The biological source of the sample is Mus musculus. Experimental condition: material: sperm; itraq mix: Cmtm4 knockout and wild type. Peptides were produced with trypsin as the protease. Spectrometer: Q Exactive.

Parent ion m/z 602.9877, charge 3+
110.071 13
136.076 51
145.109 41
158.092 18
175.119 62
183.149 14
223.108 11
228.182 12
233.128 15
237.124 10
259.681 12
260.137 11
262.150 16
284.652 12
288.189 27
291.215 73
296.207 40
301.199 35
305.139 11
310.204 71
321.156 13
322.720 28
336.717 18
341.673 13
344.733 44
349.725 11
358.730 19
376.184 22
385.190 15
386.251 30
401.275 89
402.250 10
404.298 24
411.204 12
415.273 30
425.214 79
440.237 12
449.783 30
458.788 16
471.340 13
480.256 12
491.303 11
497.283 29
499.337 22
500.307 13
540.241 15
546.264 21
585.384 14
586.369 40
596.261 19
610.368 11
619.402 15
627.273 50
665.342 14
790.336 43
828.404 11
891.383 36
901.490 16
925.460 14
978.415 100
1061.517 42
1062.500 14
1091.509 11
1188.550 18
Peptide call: [+144.1021]-TK[+144.1021]TPISTYSDSYR
How sure: 99%
Mods: an iTRAQ 4-plex tag on the N-terminus and an iTRAQ 4-plex tag on K2; Molecular formula: C74[13C]6H127N19[15N]2O26; Precursor mass error: +0.5 ppm; Protein: Sperm microtubule inner protein 6 (SPMIP6, Q2MH31); Position in protein: 8-20; Stretches of unproven order: T1-K2, S11-Y12
Labelled peaks:
136.076,immonium Y
145.109,intact tag
158.092,y_1-NH3
175.119,y_1
259.681,b_2²⁺
301.199,b_3-H2O²⁺
310.204,b_3²⁺
321.156,y_2-NH3
349.725,b_4-H2O²⁺
358.730,b_4²⁺
415.273,b_5²⁺
425.214,y_3
449.783,b_6-H2O²⁺
458.788,b_6²⁺
500.307,b_7-H2O²⁺
540.241,y_4
619.402,b_3
627.273,y_5
790.336,y_6
891.383,y_7
978.415,y_8
1091.509,y_9
1188.550,y_10